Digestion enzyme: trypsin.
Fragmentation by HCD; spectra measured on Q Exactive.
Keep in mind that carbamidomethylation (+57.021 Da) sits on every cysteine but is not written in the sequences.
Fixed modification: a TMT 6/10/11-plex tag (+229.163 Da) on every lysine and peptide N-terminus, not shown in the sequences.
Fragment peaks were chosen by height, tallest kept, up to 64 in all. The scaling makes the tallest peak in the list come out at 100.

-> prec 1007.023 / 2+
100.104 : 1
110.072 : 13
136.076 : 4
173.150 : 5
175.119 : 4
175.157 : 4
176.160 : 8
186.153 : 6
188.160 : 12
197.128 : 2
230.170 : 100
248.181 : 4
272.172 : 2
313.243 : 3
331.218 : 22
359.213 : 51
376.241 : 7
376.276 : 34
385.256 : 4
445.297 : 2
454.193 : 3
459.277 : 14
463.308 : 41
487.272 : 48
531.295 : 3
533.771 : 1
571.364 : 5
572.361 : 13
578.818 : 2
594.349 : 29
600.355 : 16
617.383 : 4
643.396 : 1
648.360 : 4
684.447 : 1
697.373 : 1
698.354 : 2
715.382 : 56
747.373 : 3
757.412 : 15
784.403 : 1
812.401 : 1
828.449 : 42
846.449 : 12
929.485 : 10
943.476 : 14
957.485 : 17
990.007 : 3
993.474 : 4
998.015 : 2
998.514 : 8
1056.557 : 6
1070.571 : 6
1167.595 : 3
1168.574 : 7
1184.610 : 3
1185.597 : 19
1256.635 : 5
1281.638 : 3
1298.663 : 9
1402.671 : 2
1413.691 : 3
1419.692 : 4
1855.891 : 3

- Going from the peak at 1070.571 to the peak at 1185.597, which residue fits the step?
  The observed gap, 115.026, agrees with the residue mass of aspartate (D), 115.027.

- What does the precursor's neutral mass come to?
  2012.031 Da, obtained as 2 × (m/z − 1.00728).

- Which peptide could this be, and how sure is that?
  EQLDNQLDAYMSK
ID confidence: confident

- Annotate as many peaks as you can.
  376.276 y1
463.308 y2
594.349 y3
757.412 y4
828.449 y5
943.476 y6
1056.557 y7
1184.610 y8
1298.663 y9
1413.691 y10
359.213 b1
487.272 b2
600.355 b3
715.382 b4
957.485 b6
1070.571 b7
1185.597 b8
1256.635 b9
1419.692 b10
445.297 y2-H2O
1281.638 y9-NH3
697.373 b4-H2O
698.354 b4-NH3
812.401 b5-NH3
1167.595 b8-H2O
1168.574 b8-NH3
1402.671 b10-NH3
331.218 a1
459.277 a2
572.361 a3
929.485 a6
998.015 precursor-H2O++
998.514 precursor-NH3++
136.076 immonium Y
230.170 cleaved tag
Further peaks fit a co-eluting peptide: VSDDTVM[+15.9949]HLATAEALM[+15.9949]EAGQSPDLPR [z=3] - y1 175.119, y2 272.172, y3 385.256, b3 531.295, b5 747.373, b7 993.474